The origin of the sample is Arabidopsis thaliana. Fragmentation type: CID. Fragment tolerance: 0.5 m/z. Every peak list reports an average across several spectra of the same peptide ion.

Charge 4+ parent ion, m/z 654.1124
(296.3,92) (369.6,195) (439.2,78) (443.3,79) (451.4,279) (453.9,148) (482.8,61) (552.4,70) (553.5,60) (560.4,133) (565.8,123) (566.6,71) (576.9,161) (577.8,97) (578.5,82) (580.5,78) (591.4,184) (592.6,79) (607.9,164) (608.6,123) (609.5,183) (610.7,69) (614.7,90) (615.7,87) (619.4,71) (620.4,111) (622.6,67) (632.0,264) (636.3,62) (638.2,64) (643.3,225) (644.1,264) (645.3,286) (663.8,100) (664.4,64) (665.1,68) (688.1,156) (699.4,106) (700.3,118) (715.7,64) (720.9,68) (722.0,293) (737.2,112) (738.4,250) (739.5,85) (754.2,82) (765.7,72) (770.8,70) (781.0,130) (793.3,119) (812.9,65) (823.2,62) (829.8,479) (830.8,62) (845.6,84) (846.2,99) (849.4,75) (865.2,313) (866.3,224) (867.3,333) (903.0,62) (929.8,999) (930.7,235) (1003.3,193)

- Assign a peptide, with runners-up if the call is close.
  [iTRAQ8plex]-C[Carbamidomethyl]DVNISIRPIGQAEFGTK[iTRAQ8plex]
Chance of being right: 0.99
Also possible: none close

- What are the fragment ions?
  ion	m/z
y5²⁺	443.3
y1	451.4
y2	552.4
b2	580.5
y3-H2O	591.4
y14³⁺	607.9
y3	609.5
b8²⁺	632.0
b10²⁺	737.2
y4-H2O	738.4
y4-H2O iso1	739.5
b11²⁺	765.7
b4	793.3
b12²⁺	829.8
b13²⁺	865.2
b14²⁺	929.8
b15²⁺	1003.3